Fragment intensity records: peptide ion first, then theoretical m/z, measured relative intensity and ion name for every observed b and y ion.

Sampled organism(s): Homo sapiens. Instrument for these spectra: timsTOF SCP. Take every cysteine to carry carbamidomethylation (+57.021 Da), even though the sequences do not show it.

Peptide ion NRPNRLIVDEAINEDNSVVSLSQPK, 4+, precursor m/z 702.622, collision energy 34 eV
244.166 (233) (y2)
271.151 (129) (b2)
372.224 (386) (y3)
379.724 (380) (y7++)
459.256 (206) (y4)
472.774 (126) (y9++)
539.809 (488) (b9++)
572.340 (209) (y5)
604.331 (112) (b10++)
639.849 (437) (b11++)
659.372 (999) (y6)
696.391 (536) (b12++)
753.413 (525) (b13++)
758.441 (991) (y7)
817.934 (279) (b14++)
857.509 (228) (y8)
875.448 (228) (b15++)
932.469 (177) (b16++)
944.541 (276) (y9)
975.985 (201) (b17++)
1025.519 (198) (b18++)
1058.584 (24) (y10)

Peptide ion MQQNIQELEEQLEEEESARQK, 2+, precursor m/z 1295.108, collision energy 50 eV
431.272 (793) (y3)
615.292 (588) (b5)
743.350 (588) (b6)
847.427 (999) (y7)
976.469 (715) (y8)
985.477 (441) (b8)
1243.562 (431) (b10)

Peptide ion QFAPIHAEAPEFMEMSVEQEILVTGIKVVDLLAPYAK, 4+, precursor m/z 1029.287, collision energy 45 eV
478.266 (653) (y4)
549.303 (546) (y5)
596.293 (799) (b11++)
669.828 (919) (b12++)
694.367 (739) (b6)
765.404 (646) (b7)
775.471 (273) (y7)
799.869 (699) (b14++)
907.063 (999) (y17++)
908.905 (500) (b16++)
965.484 (546) (b9)
971.585 (586) (y18++)
1100.135 (486) (y20++)
1191.579 (60) (b11)
1193.186 (453) (y22++)
1338.648 (493) (b12)

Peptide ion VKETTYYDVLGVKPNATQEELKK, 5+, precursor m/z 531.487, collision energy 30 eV
275.208 (462) (y2)
388.292 (437) (y3)
458.261 (656) (b4)
473.764 (481) (y8++)
500.735 (649) (b8++)
517.334 (343) (y4)
559.309 (356) (b5)
579.312 (999) (y10++)
643.359 (518) (y11++)
646.377 (293) (y5)
692.893 (606) (y12++)
721.404 (500) (y13++)
722.372 (580) (b6)
774.436 (412) (y6)
777.946 (518) (y14++)
875.483 (362) (y7)
946.520 (312) (y8)
1000.462 (518) (b8)
1060.563 (244) (y9)
1099.531 (237) (b9)
1157.616 (131) (y10)

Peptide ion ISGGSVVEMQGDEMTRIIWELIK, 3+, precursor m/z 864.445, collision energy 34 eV
402.198 (780) (b5)
501.267 (445) (b6)
600.335 (481) (b7)
729.378 (481) (b8)
931.979 (547) (y15++)
988.477 (999) (b10)
996.500 (481) (y16++)
1046.034 (416) (y17++)
1095.568 (759) (y18++)

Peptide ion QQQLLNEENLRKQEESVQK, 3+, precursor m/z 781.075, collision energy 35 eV
385.183 (624) (b3)
461.272 (441) (y4)
498.267 (608) (b4)
590.314 (508) (y5)
611.351 (491) (b5)
622.852 (549) (y10++)
719.357 (866) (y6)
744.394 (816) (y12++)
808.916 (649) (y13++)
865.937 (549) (y14++)
922.479 (524) (y15++)
979.021 (874) (y16++)
1034.027 (733) (b17++)
1043.050 (541) (y17++)
1097.522 (999) (b9)

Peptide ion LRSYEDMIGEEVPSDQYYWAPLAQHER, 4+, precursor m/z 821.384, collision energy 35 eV
325.169 (923) (b5++)
382.682 (76) (b6++)
425.730 (893) (y7++)
441.220 (719) (y3)
504.745 (379) (b8++)
597.777 (741) (b10++)
640.316 (530) (y5)
649.330 (689) (b5)
662.298 (764) (b11++)
711.832 (802) (b12++)
850.453 (749) (y7)
895.398 (447) (b7)
921.490 (235) (y8)
930.937 (999) (y15++)
1008.482 (447) (b8)

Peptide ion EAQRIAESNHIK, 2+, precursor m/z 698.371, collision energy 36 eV
397.256 (879) (y3)
598.331 (999) (y5)
798.410 (967) (y7)
911.495 (759) (y8)
999.485 (647) (b9)
1136.544 (488) (b10)
1249.628 (503) (b11)

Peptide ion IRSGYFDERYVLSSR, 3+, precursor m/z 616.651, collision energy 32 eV
462.267 (205) (y4)
505.275 (999) (y8++)
561.336 (217) (y5)
562.778 (144) (b9++)
577.309 (172) (b5)
724.378 (122) (b6)
724.399 (160) (y6)
750.386 (135) (b12++)
789.881 (16) (y13++)
793.902 (233) (b13++)
837.418 (120) (b14++)
839.405 (221) (b7)
968.447 (174) (b8)

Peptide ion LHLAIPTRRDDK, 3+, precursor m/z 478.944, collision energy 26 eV
251.150 (644) (b2)
364.234 (271) (b3)
444.238 (999) (y7++)
536.299 (851) (y9++)
592.841 (844) (y10++)
661.370 (470) (y11++)
887.469 (400) (y7)